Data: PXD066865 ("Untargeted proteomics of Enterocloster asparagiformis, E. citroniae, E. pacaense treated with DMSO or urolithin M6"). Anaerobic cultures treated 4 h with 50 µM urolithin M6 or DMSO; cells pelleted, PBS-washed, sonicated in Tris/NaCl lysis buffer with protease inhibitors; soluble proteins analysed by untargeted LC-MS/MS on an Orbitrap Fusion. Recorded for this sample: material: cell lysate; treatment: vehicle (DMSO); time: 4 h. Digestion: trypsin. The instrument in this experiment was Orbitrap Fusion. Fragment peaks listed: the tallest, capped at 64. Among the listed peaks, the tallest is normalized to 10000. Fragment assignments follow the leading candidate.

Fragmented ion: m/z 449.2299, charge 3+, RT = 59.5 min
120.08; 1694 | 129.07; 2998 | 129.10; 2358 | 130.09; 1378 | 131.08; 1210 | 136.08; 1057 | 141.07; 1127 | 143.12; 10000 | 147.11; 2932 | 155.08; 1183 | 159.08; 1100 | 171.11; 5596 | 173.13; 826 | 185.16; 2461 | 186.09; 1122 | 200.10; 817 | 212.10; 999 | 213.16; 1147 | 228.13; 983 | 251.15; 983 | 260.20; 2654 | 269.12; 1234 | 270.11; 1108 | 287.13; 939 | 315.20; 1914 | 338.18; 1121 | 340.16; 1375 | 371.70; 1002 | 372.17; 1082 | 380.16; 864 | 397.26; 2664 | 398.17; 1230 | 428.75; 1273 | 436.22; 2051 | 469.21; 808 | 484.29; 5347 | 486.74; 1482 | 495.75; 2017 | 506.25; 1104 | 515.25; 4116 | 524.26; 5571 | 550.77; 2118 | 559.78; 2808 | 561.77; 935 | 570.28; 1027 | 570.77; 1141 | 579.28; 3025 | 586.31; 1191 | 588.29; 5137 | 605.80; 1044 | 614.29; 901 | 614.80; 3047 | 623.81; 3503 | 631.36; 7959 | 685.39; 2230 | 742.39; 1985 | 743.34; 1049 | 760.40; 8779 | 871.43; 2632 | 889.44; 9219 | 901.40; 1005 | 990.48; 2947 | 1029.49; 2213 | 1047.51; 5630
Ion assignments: y(1) 147.11, y(2) 260.20, y(3) 397.26, y(4) 484.29, y(5) 631.36, y(6) 760.40, y(7) 889.44, y(8) 990.48, y(8)++ 495.75, y(9) 1047.51, y(9)++ 524.26, y(10)++ 559.78, y(11)++ 588.29, y(12)++ 623.81, b(2) 171.11, b(3) 228.13, y(1)-H2O 129.10, y(1)-NH3 130.09, y(6)-H2O 742.39, y(6)-H2O++ 371.70, y(7)-H2O 871.43, y(7)-H2O++ 436.22, y(8)-H2O++ 486.74, y(9)-H2O++ 515.25, y(10)-H2O++ 550.77, y(11)-H2O++ 579.28, y(12)-H2O++ 614.80, b(5)-H2O 338.18, a(2) 143.12, internal AG 129.07, internal GT-CO 131.08, internal GT-H2O 141.07, internal GT 159.08, internal GAG 186.09, internal AGA 200.10, internal HL 251.15, internal GAGT 287.13, internal FSH 372.17, imm. F 120.08
Match: VAGAGTEEFSHLK [near certain, 99%]
Modifications: none | Precursor error: +0.4 ppm | Matched intensity: 80% | Bond coverage: 12 of 12 | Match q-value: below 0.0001 | Source protein: Dihydroorotate dehydrogenase B (NAD(+)), electron transfer subunit (pyrK, C0D4A8) | Measured neutral mass: 1344.668 Da | Order not fixed by the main ion series: none